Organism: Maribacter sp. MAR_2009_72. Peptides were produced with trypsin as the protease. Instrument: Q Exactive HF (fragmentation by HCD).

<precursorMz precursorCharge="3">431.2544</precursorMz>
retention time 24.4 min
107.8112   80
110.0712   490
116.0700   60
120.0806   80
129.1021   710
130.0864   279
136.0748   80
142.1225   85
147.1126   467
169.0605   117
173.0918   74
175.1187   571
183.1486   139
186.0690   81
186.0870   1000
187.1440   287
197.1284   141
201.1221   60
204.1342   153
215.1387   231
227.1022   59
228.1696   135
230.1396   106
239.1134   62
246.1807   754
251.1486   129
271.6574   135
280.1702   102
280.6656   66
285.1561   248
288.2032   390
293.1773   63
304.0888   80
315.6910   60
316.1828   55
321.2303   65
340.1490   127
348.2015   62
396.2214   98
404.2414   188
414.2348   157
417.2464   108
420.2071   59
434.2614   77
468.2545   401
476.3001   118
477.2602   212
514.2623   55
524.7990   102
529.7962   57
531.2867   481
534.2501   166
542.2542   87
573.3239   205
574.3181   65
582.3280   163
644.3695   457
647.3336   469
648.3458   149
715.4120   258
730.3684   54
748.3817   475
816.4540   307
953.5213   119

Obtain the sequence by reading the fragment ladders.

Converting the precursor at m/z 431.2544 (3+) to neutral mass gives 1290.741 Da.

Start at 19.018 (water plus a proton) and follow the y series from the C-terminus:
y1 175.1187: +156.1009 = R
y2 288.2032: +113.0845 = L/I
y3 417.2464: +129.0432 = E
y4 531.2867: +114.0403 = N
y5 644.3695: +113.0828 = L/I
y6 715.4120: +71.0425 = A
y7 816.4540: +101.0420 = T
y8 953.5213: +137.0673 = H
Interval from the last y ion to the full peptide (MH+): 338.23 = a gap of unknown composition

Reading, N- to C-terminus: [338.23 Da]HTALNELR (unresolved stretches are given as masses). L is written for L/I.

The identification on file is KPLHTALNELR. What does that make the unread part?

The gap of 338.23 is KPL, calculated 338.232.
Total: 1290.741 Da calculated, 1290.741 Da from the precursor.

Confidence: almost certain, 99%
Matched peaks: {"Imm-H": 110.0712, "y1+": 175.1187, "b4-NH3++": 230.1396, "b5-H2O++": 280.1702, "b5-NH3++": 280.6656, "y2+": 288.2032, "b6-H2O++": 315.6910, "b6-NH3++": 316.1828, "b3-H2O+": 321.2303, "PLH internal": 348.2015, "y3+": 417.2464, "y8-H2O++": 468.2545, "b4+": 476.3001, "y8++": 477.2602, "y4-NH3+": 514.2623, "y9-H2O++": 524.7990, "y4+": 531.2867, "y10-H2O++": 573.3239, "y10++": 582.3280, "y5+": 644.3695, "y6+": 715.4120, "y7+": 816.4540, "y8+": 953.5213}